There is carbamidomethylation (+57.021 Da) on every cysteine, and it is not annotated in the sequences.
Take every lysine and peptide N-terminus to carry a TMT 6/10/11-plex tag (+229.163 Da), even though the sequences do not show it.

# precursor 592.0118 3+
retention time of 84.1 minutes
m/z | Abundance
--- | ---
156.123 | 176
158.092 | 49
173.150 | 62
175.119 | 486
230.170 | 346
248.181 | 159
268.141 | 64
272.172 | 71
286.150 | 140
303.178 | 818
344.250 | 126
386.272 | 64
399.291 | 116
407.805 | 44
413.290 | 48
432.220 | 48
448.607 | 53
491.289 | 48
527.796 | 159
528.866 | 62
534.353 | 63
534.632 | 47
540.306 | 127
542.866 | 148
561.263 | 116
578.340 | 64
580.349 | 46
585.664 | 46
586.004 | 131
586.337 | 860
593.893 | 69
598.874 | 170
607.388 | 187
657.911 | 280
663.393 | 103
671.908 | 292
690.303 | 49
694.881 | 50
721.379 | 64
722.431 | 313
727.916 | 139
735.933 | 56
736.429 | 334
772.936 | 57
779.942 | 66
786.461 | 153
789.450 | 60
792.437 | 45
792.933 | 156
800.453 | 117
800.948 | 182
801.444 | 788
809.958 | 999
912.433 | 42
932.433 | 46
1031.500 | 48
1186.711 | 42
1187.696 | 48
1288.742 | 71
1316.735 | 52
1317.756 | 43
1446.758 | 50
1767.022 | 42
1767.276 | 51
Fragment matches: y(1) = 175.119, y(2) = 303.178, y(3) = 432.220, y(4) = 561.263, y(5) = 690.303, y(7) = 932.433, y(8) = 1031.500, y(9)^2 = 694.881, b(1) = 386.272, b(5)^2 = 542.866, b(6)^2 = 607.388, b(7)^2 = 671.908, b(8)^2 = 736.429, b(9)^2 = 800.453, y(1)-NH3 = 158.092, y(2)-NH3 = 286.150, b(3)-NH3^2 = 413.290, b(5)-NH3^2 = 534.353, b(6)-NH3^2 = 598.874, b(7)-NH3^2 = 663.393, b(8)-NH3^2 = 727.916, p-H2O^3 = 586.004, p-NH3^3 = 586.337, whole tag = 230.170, b(9)^2 isotope = 800.948
Proposed peptide: RKVLEEEEQR
Reliability: very strong
Chemical formula: C70[13C]8H134N20[15N]2O24; Mass error: -0.8 ppm; Backbone bonds with an ion: 8 of 9; Protein: Caldesmon (CALD1, Q05682); Residues: 576-585

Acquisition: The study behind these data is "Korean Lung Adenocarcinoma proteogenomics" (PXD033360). The sample analysed here came from Homo sapiens. Sample details: material: lung tissue; clinical group: never-smoker lung adenocarcinoma without EGFR or ALK alteration; extract: tryptic peptides, high-pH reversed-phase fraction, global proteome; fraction: 14. Digested with trypsin. Spectra were acquired by HCD fragmentation; the instrument was Q Exactive.